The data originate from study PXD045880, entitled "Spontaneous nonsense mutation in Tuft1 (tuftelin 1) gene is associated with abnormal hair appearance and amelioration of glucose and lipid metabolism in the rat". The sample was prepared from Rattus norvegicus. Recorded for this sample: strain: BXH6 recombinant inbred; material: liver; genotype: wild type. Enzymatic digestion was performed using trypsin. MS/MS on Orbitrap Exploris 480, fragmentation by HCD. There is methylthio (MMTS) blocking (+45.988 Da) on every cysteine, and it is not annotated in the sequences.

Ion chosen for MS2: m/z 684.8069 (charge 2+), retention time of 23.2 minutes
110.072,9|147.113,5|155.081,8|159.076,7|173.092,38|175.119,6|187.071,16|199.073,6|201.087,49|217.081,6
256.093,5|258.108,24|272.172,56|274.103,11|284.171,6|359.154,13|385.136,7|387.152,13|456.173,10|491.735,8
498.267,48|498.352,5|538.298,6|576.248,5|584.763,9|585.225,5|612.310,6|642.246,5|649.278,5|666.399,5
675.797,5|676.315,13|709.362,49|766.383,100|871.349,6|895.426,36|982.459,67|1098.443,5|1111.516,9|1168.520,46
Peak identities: 766.383: y(7) | 982.459: y(9) | 272.172: y(2) | 201.087: b(2) | 709.362: y(6) | 498.267: y(4) | 1168.520: y(11) | 173.092: a(2) | 895.426: y(8) | 258.108: b(3) | 187.071: internal EG | 359.154: a(4) | 387.152: b(4) | 274.103: internal GES | 456.173: b(5)-H2O | 584.763: y(11)²⁺ | 155.081: internal GP | 491.735: y(9)²⁺ | 159.076: internal EG-CO | 612.310: y(5) | 175.119: y(1) | 217.081: internal ES | 871.349: b(9) | 199.073: internal ES-H2O | 576.248: y(11)-NH3²⁺ | 256.093: internal GES-H2O | 675.797: parent-H2O²⁺
Proposed peptides:
1) AEGESEGPNPEPR (99%)
Formula: C55H85N17O24; Calculated monoisotopic mass: 1367.5953 Da; Error: +2.9 ppm; Intensity explained: 88%; Bonds covered: 10 of 12; Protein: Serine and arginine rich splicing factor 4 (Srsf4, G3V798); Measured neutral mass: 1367.599 Da